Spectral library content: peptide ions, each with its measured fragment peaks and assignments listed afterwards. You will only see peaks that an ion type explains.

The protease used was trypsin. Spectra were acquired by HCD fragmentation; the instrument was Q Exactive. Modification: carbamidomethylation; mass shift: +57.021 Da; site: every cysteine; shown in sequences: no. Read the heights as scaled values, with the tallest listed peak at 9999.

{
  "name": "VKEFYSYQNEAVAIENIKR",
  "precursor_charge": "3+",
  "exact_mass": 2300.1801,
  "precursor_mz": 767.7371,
  "mz": [1256.704, 1045.511, 1013.619, 942.578, 843.507, 772.471, 659.385, 530.344, 422.257, 357.214, 315.131, 292.129, 277.120, 244.092, 243.109, 228.171, 226.083, 200.139, 175.120, 171.113, 143.118, 136.076, 120.081, 102.056, 101.072],
  "rel_int": [1292, 974, 2975, 5018, 9999, 4593, 4454, 2462, 1286, 1506, 1225, 1008, 1132, 1878, 988, 2500, 1458, 1018, 6481, 1489, 1203, 8734, 4644, 2343, 2791],
  "annotation": ["y11", "b8", "y9", "y8", "y7", "y6", "y5", "y4", "y7++", "b3", "int(NEA)", "int(YQ)", "int(EF)", "int(NE)", "int(QN)", "b2", "int(NE-H2O)", "y3-NH3++", "y1", "int(AV)", "int(AV-CO)", "imm Y", "imm F", "imm E", "imm Q"]
}
How sure: very strong, 99%

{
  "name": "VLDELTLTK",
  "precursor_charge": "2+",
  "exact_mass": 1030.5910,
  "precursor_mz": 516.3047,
  "mz": [932.533, 819.450, 801.434, 704.422, 575.377, 462.293, 459.209, 361.245, 358.161, 328.187, 248.161, 245.077, 243.134, 230.151, 229.118, 215.139, 213.160, 201.124, 197.129, 187.145, 185.165, 147.113, 130.087, 129.103, 102.056],
  "rel_int": [1512, 5092, 626, 786, 845, 1222, 1105, 1041, 1243, 759, 1982, 1583, 351, 343, 687, 1554, 2108, 644, 402, 1433, 9999, 919, 502, 1053, 518],
  "annotation": ["y8", "y7", "y7-H2O", "y6", "y5", "y4", "int(DELT)", "y3", "int(LDE)", "b3", "y2", "int(DE)", "int(EL)", "y2-H2O", "int(LD)", "int(LT)", "b2", "int(LD-CO)", "int(LT-H2O)", "int(LT-CO)", "a2", "y1", "y1-NH3", "y1-H2O", "imm E"]
}
How sure: very strong, 99%